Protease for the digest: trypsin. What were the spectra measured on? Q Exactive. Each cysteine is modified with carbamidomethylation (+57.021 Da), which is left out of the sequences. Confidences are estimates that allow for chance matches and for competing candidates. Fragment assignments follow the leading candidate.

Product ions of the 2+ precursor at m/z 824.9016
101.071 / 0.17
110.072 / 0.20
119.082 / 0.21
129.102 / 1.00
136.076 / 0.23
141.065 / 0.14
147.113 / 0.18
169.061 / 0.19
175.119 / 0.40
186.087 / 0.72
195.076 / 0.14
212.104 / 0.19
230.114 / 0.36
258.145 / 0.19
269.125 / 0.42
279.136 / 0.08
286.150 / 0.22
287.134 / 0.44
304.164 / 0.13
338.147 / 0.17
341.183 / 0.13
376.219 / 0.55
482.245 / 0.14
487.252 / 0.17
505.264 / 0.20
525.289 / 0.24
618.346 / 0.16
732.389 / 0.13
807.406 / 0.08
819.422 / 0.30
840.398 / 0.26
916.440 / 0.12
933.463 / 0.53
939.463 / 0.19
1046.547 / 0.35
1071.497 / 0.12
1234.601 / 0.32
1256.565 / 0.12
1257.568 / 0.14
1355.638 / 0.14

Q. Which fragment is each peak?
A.
immonium Q	101.071
y1-18	129.102
y1	147.113
b2-17	169.061
b2	186.087
int TQ-18	212.104
int TQ	230.114
y2-17	258.145
b3-18	269.125
b3	287.134
y3	376.219
y4-18	487.252
y4	505.264
y5	618.346
y6	732.389
y7	819.422
y8-17	916.440
y8	933.463
y9	1046.547
y11	1234.601
b12-17	1256.565
b12-17 iso1	1257.568

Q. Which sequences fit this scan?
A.
1. ANTQGMINSNLETQK	0.99

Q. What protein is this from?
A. PH domain-containing protein (NCU03886, Q7RZE1), residues 105 to 119.

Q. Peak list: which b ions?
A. b2 and b3.